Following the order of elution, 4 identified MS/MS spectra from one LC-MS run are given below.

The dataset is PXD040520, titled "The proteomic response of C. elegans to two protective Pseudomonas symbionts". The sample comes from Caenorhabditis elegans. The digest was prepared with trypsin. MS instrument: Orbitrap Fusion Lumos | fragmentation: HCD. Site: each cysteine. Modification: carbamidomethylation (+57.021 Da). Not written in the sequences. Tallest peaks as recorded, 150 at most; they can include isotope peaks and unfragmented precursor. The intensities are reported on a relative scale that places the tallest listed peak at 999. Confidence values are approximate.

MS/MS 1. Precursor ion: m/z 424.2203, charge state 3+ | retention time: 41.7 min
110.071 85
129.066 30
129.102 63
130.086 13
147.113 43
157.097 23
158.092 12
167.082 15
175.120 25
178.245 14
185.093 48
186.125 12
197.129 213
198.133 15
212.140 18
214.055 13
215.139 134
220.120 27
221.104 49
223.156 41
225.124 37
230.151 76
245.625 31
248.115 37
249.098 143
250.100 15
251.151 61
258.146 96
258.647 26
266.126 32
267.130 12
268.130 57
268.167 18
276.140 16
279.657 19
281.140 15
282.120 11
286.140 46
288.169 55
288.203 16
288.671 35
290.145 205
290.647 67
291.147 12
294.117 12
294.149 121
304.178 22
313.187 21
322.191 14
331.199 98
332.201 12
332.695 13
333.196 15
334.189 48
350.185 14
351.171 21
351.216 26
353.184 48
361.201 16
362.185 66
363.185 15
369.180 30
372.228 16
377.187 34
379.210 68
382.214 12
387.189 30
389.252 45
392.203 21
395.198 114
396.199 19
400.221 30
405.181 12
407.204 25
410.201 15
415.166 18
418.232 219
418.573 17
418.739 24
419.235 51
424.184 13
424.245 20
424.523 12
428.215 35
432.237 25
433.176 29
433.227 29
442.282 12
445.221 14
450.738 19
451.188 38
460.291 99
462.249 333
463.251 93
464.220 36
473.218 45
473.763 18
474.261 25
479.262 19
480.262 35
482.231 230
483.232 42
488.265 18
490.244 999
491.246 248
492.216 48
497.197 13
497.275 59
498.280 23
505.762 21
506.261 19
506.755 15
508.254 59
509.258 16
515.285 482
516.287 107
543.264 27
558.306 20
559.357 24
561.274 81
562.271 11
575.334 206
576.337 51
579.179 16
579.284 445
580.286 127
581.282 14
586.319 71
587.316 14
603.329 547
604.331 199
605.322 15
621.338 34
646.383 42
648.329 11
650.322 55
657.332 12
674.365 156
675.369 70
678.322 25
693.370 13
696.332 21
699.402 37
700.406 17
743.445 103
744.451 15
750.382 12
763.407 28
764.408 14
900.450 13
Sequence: EIQHLAPSTM[+15.9949]K [secure]
Formula: C54H91N15O18S
Precursor mass error: +0.3 ppm
Taxon: Caenorhabditis elegans
Measured neutral mass: 1269.639 Da
Fragment annotation:
ion	m/z
imm H	110.071
y1-H2O	129.102
y1-NH3	130.086
y1	147.113
internal PS-CO	157.097
internal PS-H2O	167.082
internal PS	185.093
a2	215.139
internal HL-CO	223.156
b2-H2O	225.124
y2-CH4SO	230.151
b4-H2O(2+)	245.625
internal HL	251.151
y5-CH4SO(2+)	258.146
y5-CH4SO(2+)+i	258.647
internal QH	266.126
internal QH+i	267.130
internal PST-H2O	268.130
y2-H2O	276.140
y5-H2O(2+)	281.140
internal PST	286.140
y5(2+)	290.145
y5(2+)+i	290.647
y5(2+)+2i	291.147
y2	294.149
internal HLA	322.191
y3-CH4SO	331.199
y3-CH4SO+i	332.201
b3-H2O	353.184
y3-H2O	377.187
internal IQH	379.210
y3	395.198
y3+i	396.199
y4-CH4SO	418.232
y8-CH4SO(2+)	418.739
y4-CH4SO+i	419.235
internal PSTM[+15.9949]	433.176
y8(2+)	450.738
y4-H2O	464.220
a4	480.262
y4	482.231
y4+i	483.232
b4-H2O	490.244
b4-H2O+i	491.246
y9-H2O(2+)	505.762
y9-H2O(2+)+i	506.261
b4	508.254
b4+i	509.258
y5-CH4SO	515.285
y5-CH4SO+i	516.287
y5-H2O	561.274
y5-H2O+i	562.271
y5	579.284
y5+i	580.286
y6-CH4SO	586.319
b5-H2O	603.329
b5-H2O+i	604.331
b5	621.338
y6	650.322
b6-H2O	674.365
b6-H2O+i	675.369
y7-CH4SO	699.402
y7-CH4SO+i	700.406
y7	763.407
y7+i	764.408

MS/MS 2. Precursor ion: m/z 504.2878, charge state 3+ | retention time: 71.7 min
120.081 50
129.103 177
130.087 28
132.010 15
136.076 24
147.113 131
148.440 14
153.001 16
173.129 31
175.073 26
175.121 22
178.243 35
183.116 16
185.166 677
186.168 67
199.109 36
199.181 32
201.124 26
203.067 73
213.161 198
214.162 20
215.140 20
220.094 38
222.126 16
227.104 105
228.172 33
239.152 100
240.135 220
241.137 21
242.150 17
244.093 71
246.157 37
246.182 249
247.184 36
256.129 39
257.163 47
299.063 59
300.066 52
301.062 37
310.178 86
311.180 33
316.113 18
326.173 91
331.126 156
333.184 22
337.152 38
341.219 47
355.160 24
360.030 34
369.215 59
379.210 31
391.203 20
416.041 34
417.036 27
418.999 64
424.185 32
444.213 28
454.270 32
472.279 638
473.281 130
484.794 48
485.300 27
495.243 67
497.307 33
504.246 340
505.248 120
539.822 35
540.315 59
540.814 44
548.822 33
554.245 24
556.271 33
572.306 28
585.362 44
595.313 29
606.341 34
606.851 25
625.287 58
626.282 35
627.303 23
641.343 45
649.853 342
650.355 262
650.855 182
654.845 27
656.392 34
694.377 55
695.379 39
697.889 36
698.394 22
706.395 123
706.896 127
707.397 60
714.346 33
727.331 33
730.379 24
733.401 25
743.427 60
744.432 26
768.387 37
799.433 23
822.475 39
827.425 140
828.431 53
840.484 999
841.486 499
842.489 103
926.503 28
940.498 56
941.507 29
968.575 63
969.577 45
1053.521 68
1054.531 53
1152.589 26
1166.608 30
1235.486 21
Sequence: VLSDQKPSAIPEVK [secure]
Formula: C67H115N17O22
Precursor mass error: +0.9 ppm
Taxon: Caenorhabditis elegans
Measured neutral mass: 1509.842 Da
Fragment annotation:
ion	m/z
y1-H2O	129.103
y1-NH3	130.087
y1	147.113
internal LS-CO	173.129
internal SD-CO	175.073
a2	185.166
a2+i	186.168
internal PE-CO	199.109
internal LS	201.124
internal SD	203.067
b2	213.161
b2+i	214.162
internal PE	227.104
y2-H2O	228.172
internal DQ	244.093
y2	246.182
y2+i	247.184
internal PSA	256.129
internal QK	257.163
internal PEV	326.173
internal SDQ	331.126
internal PSAI	369.215
internal LSDQ	444.213
y4-H2O	454.270
y4	472.279
y4+i	473.281
y9(2+)	484.794
y9(2+)+i	485.300
y10-H2O(2+)	539.822
y10-NH3(2+)	540.315
y10-NH3(2+)+i	540.814
y10(2+)	548.822
y5	585.362
internal PSAIPE	595.313
y11(2+)	606.341
y12-NH3(2+)	641.343
y12(2+)	649.853
y12(2+)+i	650.355
y12(2+)+2i	650.855
y6	656.392
y13-NH3(2+)	697.889
y13-NH3(2+)+i	698.394
y13(2+)	706.395
y13(2+)+i	706.896
y13(2+)+2i	707.397
y7	743.427
y7+i	744.432
y8-H2O	822.475
y8	840.484
y8+i	841.486
y8+2i	842.489
b9	926.503
y9	968.575
y9+i	969.577

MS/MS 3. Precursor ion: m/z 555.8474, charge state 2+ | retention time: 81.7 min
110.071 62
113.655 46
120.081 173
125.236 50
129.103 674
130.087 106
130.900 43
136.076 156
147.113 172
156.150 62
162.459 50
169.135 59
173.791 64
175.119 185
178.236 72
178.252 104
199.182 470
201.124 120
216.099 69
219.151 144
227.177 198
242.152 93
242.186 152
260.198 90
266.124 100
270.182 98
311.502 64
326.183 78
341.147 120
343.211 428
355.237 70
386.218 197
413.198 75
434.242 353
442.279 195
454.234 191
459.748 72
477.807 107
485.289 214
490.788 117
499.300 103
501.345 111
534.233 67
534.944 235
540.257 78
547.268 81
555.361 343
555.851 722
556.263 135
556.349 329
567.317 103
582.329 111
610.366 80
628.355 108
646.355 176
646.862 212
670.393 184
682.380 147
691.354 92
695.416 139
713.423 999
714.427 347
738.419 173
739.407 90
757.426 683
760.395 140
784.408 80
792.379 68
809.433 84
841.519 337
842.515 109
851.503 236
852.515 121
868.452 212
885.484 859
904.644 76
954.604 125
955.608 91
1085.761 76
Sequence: GVIKPDQLIK [secure]
Formula: C51H91N13O14
Precursor mass error: -0.5 ppm
Measured neutral mass: 1109.680 Da
Fragment annotation:
ion	m/z
a2	129.103
y1-NH3	130.087
y1	147.113
a3	242.186
y2	260.198
b3	270.182
internal PDQ	341.147
internal PDQL	454.234
y8(2+)	477.807
y4	501.345
precursor(2+)	555.851
precursor(2+)+i	556.349
internal PDQLI	567.317
b6	610.366
y6-H2O	695.416
y6	713.423
y6+i	714.427
b7	738.419
y7	841.519
y7+i	842.515
b8	851.503
y8	954.604
y8+i	955.608
Probably co-isolated: IIQSDLVPAR/2 at m/z 556.33, with y1 175.119, b2 227.177, y3 343.211, b3 355.237, y4 442.279, y5 555.361, y6 670.393, y7 757.426, y8 885.484

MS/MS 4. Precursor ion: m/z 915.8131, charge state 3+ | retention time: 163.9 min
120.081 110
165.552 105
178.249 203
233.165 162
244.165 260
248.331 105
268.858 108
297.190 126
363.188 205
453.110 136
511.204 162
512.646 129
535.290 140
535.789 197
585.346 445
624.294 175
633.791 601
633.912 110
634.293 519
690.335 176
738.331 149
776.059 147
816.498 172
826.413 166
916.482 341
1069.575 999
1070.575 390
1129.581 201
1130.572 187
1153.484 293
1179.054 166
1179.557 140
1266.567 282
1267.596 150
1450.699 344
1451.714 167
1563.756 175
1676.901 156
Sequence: HCGGVIGGWDNLLAIIPGGSSVPLMPK [probable]
Formula: C123H197N33O34S2
Precursor mass error: +1.2 ppm
Taxon: Caenorhabditis elegans
Measured neutral mass: 2744.417 Da
Fragment annotation:
ion	m/z
y2	244.165
b5	511.204
y11(2+)	535.290
y5	585.346
b6	624.294
b12(2+)	633.791
b12(2+)+i	634.293
b13(2+)	690.335
b8	738.331
y11	1069.575
y11+i	1070.575
b23(2+)	1129.581
b11	1153.484
b12	1266.567
b14	1450.699
b14+i	1451.714
b15	1563.756